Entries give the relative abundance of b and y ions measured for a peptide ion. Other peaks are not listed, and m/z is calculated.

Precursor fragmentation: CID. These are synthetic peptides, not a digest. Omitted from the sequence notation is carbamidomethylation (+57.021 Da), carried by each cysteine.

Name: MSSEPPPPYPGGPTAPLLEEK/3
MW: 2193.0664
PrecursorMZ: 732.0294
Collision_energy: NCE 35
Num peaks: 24
276.155 10 y2
405.198 10 y3
435.154 50 b4
499.282 120 y9^2
518.282 30 y4
527.793 40 y10^2
532.207 30 b5
604.830 999 y12^2
629.260 30 b6
631.366 10 y5
686.361 30 y13^2
783.414 90 y15^2
799.456 80 y7
823.365 20 b8
831.940 70 y16^2
880.467 370 y17^2
900.504 10 y8
986.429 270 b9
997.556 80 y9
1054.578 10 y10
1111.599 30 y11
1140.503 20 b11
1197.525 30 b12
1208.652 50 y12

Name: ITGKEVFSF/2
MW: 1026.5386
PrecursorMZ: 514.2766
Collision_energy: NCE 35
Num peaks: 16
166.086 320 y1
215.139 330 b2
253.118 440 y2
388.221 30 b7^2
400.255 260 b4
407.211 30 y7^2
431.737 250 b8^2
457.735 110 y8^2
499.255 130 y4
529.298 30 b5
628.366 350 b6
756.393 10 y6
775.435 599 b7
813.414 999 y7
862.467 549 b8
914.462 260 y8

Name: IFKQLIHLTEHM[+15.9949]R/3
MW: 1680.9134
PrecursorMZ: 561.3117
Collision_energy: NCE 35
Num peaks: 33
175.119 31 y1
230.110 10 y3^2
259.160 10 b4^2
261.160 83 b2
294.632 21 y4^2
315.702 10 b5^2
322.154 21 y2
345.155 42 y5^2
372.244 21 b6^2
389.255 31 b3
401.697 52 y6^2
440.774 114 b7^2
459.213 94 y3
470.227 156 y7^2
497.316 114 b8^2
517.313 94 b4
526.769 62 y8^2
547.840 94 b9^2
583.311 94 y9^2
588.256 62 y4
612.361 42 b10^2
630.397 42 b5
647.340 312 y10^2
680.890 52 b11^2
689.304 229 y5
711.388 999 y11^2
743.481 62 b6
754.408 42 b12^2
784.922 343 y12^2
802.388 114 y6
880.540 62 b7
939.447 42 y7
993.624 21 b8

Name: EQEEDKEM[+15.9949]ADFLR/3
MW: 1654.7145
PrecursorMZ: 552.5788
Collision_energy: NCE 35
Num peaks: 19
175.119 33 y1
258.108 44 b2
275.653 22 y4^2
288.203 55 y2
311.171 44 y5^2
384.689 187 y6^2
387.151 44 b3
435.271 439 y3
449.210 99 y7^2
513.258 615 y8^2
516.194 55 b4
570.771 911 y9^2
621.336 472 y5
631.221 22 b5
635.293 999 y10^2
699.814 801 y11^2
741.309 55 b12^2
763.843 22 y12^2
768.371 99 y6

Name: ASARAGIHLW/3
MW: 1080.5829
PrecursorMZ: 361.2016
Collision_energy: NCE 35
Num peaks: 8
159.076 130 b2
205.097 40 y1
318.181 40 y2
382.712 80 b8^2
426.746 30 y7^2
439.254 90 b9^2
462.264 929 y8^2
505.780 999 y9^2

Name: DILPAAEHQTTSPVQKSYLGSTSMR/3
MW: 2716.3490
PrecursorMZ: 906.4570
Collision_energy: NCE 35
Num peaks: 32
342.202 10 b3
494.239 10 y4
565.287 21 y10^2
581.271 21 y5
629.316 21 y11^2
632.812 21 b12^2
638.293 83 y6
727.377 52 y13^2
730.873 10 b14^2
751.377 62 y7
770.893 42 y14^2
821.417 31 y15^2
847.431 21 b8
871.941 21 y16^2
914.440 42 y8
935.970 31 y17^2
975.489 31 b9
983.997 31 b18^2
1001.472 125 y9
1004.499 104 y18^2
1040.539 21 b19^2
1069.050 83 b20^2
1104.539 83 y20^2
1129.567 42 y10
1140.058 52 y21^2
1177.585 10 b11
1188.584 999 y22^2
1245.126 73 y23^2
1257.626 21 y11
1264.617 21 b12
1453.747 10 y13
1460.738 21 b14

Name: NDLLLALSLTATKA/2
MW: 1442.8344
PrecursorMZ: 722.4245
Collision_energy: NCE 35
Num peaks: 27
218.150 30 y2
230.077 30 b2
319.198 30 y3
343.161 110 b3
390.235 70 y4
456.245 130 b4
491.282 140 y5
494.806 40 y10^2
551.348 30 y11^2
569.329 250 b5
604.366 170 y6
607.890 60 y12^2
640.366 230 b6
665.403 100 y13^2
677.901 999 b13^2
691.398 260 y7
753.451 460 b7
804.483 90 y8
840.483 130 b8
875.520 150 y9
953.567 70 b9
988.604 120 y10
1054.614 130 b10
1101.688 40 y11
1125.651 30 b11
1214.772 20 y12
1226.699 270 b12

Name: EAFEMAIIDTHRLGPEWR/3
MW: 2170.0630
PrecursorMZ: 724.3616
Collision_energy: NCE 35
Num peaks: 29
348.155 20 b3
361.198 170 y2
457.254 40 y7^2
477.198 30 b4
490.241 10 y3
525.783 80 y8^2
576.307 210 y9^2
587.294 30 y4
608.238 40 b5
629.792 30 b11^2
633.821 290 y10^2
644.315 60 y5
679.276 80 b6
690.363 659 y11^2
707.843 70 b12^2
746.905 699 y12^2
757.399 40 y6
764.385 30 b13^2
782.423 999 y13^2
792.360 60 b7
841.422 60 b15^2
847.943 629 y14^2
905.444 120 b8
912.465 400 y15^2
913.500 130 y7
985.999 300 y16^2
998.983 30 b17^2
1020.471 30 b9
1021.517 40 y17^2

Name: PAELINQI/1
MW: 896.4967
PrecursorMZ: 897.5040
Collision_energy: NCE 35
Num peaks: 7
298.140 250 b3
374.203 60 y3
411.224 709 b4
487.287 60 y4
524.308 599 b5
638.351 579 b6
766.409 999 b7

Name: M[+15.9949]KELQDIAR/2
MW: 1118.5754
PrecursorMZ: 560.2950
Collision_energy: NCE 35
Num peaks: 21
175.119 61 y1
246.156 102 y2
259.636 41 b4^2
276.138 245 b2
323.665 41 b5^2
358.208 102 y6^2
359.240 489 y3
381.179 41 b6^2
405.180 326 b3
473.239 41 b8^2
474.267 326 y4
486.777 82 y8^2
518.264 184 b4
602.326 347 y5
646.323 82 b5
715.410 836 y6
761.350 428 b6
844.452 999 y7
874.434 82 b7
945.471 61 b8
972.547 82 y8

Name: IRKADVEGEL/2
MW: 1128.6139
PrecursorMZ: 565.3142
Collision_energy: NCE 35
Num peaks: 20
261.145 10 y2
270.192 70 b2
292.679 10 b5^2
318.166 30 y3
342.214 40 b6^2
398.287 110 b3
406.735 140 b7^2
435.246 110 b8^2
447.209 40 y4
469.325 70 b4
499.767 999 b9^2
508.772 360 y9^2
546.277 70 y5
584.352 280 b5
683.420 250 b6
812.462 390 b7
860.436 40 y8
869.484 150 b8
998.527 50 b9
1016.537 10 y9